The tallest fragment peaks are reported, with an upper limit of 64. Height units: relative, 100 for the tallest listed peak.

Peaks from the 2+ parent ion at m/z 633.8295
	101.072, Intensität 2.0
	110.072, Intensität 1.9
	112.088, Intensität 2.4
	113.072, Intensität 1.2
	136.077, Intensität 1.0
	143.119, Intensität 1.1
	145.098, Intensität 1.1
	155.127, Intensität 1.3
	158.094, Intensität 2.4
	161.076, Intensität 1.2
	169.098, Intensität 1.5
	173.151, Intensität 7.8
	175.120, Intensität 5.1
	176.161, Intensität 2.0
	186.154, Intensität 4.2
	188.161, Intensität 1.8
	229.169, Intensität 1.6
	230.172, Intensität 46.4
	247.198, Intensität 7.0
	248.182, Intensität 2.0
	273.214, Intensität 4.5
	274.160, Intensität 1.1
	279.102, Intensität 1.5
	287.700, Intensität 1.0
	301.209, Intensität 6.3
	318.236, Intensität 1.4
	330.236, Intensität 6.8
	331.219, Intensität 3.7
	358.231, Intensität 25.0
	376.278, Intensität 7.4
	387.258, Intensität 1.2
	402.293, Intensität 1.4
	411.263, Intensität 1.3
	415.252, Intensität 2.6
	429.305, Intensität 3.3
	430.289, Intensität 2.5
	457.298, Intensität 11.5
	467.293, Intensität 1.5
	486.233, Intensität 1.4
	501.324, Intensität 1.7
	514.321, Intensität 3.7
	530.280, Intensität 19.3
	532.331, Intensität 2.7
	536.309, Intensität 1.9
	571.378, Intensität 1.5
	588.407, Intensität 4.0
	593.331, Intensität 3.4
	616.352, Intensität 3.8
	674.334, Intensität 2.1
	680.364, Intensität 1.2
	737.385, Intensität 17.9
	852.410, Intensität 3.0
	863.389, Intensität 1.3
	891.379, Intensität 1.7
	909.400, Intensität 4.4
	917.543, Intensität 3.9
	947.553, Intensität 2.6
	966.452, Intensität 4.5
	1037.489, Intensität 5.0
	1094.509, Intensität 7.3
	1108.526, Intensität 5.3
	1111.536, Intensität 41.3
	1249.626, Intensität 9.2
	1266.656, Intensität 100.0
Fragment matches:
y1: 376.278
y2: 536.309
y3: 593.331
y4: 680.364
y5: 737.385
y6: 852.410
y7: 966.452
b1: 301.209
b2: 415.252
b3: 530.280
b5: 674.334
b7: 891.379
a1: 273.214
a2: 387.258
a7: 863.389
p: 1266.656
whole tag: 230.172
Match: [TMT6plex]-ANDGSGC[Carbamidomethyl]K[TMT6plex]
Chance of being right: 0.99
Precursor mass error: +0.4 ppm
Matched intensity: 52%
Bonds covered: 7 of 7
Stretches of unproven order: none

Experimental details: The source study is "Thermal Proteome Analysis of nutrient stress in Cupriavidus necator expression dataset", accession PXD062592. The sample was taken from Cupriavidus necator H16. Sample conditions: strain: H16; material: cells. The peptides result from digestion with trypsin. MS used: Q Exactive. Processing: isotope clusters collapsed and converted to charge 1; other peaks left as measured.